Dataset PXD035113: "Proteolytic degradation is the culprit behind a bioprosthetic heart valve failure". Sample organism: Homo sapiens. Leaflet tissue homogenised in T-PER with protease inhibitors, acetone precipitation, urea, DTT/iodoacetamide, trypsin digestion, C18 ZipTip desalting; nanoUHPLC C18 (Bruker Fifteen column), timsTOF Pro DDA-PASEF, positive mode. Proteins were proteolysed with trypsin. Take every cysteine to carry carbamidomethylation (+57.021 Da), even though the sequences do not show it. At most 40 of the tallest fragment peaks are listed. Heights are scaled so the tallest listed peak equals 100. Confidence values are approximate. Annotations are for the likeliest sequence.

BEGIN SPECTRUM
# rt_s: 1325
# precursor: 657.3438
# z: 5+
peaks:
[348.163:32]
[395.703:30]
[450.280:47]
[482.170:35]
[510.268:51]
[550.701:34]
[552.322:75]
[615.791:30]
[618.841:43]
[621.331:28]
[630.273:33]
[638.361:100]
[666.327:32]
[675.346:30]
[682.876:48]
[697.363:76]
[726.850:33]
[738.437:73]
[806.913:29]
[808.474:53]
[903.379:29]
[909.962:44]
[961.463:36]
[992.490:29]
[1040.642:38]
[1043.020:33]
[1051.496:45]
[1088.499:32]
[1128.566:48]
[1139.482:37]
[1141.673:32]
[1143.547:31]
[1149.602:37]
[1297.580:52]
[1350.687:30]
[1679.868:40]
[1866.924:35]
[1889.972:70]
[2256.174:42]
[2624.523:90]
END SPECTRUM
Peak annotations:
450.280	y3 +FRK
638.361	y5 +ST
808.474	y7 +AV
697.363	y13(2+)
909.962	b16(2+)
1889.972	b17 +A
621.331	y5-17
726.850	b13-17(2+)
1128.566	b21-17(2+)
Candidate peptides:
1. FLQEQGHRAEATTLHVAPQGTAMAVSTFRK (0.60)
2. anything else (0.40)
Neutral mass: 3281.683 Da